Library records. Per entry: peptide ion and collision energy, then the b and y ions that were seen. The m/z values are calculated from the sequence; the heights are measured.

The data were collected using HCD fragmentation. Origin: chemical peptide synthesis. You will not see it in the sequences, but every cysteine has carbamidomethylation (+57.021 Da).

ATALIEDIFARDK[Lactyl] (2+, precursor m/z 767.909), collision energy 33
[
[173.092, 1] b_2
[244.129, 69] b_3
[357.213, 100] b_4
[470.297, 19] b_5
[1065.521, 58] y_8
[1178.605, 33] y_9
[1291.689, 44] y_10
]

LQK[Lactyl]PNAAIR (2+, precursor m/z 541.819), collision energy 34
[
[175.119, 12] y_1
[242.150, 17] b_2
[288.203, 2] y_2
[321.190, 4] y_6++
[359.240, 2] y_3
[421.248, 7] y_7++
[430.277, 3] y_4
[442.266, 13] b_3
[485.277, 1] y_8++
[544.320, 5] y_5
[641.373, 100] y_6
[841.489, 44] y_7
[969.548, 2] y_8
]

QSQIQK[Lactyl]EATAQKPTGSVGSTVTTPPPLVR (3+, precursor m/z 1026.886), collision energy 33
[
[175.119, 15] y_1
[216.098, 12] b_2
[274.187, 2] y_2
[291.192, 4] y_5++
[339.719, 5] y_6++
[344.156, 30] b_3
[457.241, 11] b_4
[484.324, 6] y_4
[581.377, 12] y_5
[585.299, 5] b_5
[678.430, 100] y_6
[779.477, 24] y_7
[785.415, 3] b_6
[833.462, 9] y_17++
[880.525, 62] y_8
[897.510, 13] y_18++
[979.594, 23] y_9
[985.495, 4] b_8
[1047.581, 5] y_21++
[1080.641, 14] y_10
[1083.100, 6] y_22++
[1086.543, 3] b_9
[1147.621, 13] y_23++
[1167.673, 12] y_11
[1224.695, 49] y_12
[1247.679, 9] y_24++
[1311.708, 7] y_25++
[1323.763, 9] y_13
[1368.250, 5] y_26++
[1467.817, 8] y_15
[1665.917, 44] y_17
]